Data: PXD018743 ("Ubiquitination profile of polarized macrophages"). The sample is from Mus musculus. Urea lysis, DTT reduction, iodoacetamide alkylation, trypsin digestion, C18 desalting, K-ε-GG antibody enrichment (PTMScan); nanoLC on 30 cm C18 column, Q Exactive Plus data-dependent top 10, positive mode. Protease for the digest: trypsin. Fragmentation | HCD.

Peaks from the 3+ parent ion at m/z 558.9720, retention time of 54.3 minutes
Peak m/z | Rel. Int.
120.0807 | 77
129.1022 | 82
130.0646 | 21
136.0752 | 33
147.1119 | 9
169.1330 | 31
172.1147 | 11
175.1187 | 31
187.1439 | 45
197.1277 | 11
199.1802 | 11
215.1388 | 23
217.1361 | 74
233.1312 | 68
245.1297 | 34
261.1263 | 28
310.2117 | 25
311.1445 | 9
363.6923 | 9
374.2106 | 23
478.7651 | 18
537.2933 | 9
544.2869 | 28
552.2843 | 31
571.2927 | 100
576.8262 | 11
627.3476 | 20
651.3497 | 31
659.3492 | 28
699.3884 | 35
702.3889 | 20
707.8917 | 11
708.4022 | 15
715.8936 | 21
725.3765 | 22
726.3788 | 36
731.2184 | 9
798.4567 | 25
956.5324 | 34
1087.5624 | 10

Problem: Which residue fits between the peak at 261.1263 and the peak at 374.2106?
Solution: The difference is 113.0843, which corresponds to leucine or isoleucine (L/I), residue mass 113.0841.

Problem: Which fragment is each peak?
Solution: y1 (175.1187); b2-CH4SO (197.1277); a2 (233.1312); b2 (261.1263); b3-CH4SO (310.2117); b3 (374.2106); y9++ (478.7651); y10++ (544.2869); y5 (571.2927); y12++ (651.3497); y6 (699.3884); y13++ (707.8917); y7 (798.4567); y9 (956.5324); y10 (1087.5624)

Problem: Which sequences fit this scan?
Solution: {"M(ox)LITIMGTVKPNANR": "95%"}

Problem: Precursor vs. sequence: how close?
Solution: Calculated m/z: 558.9725; error: -0.9 ppm.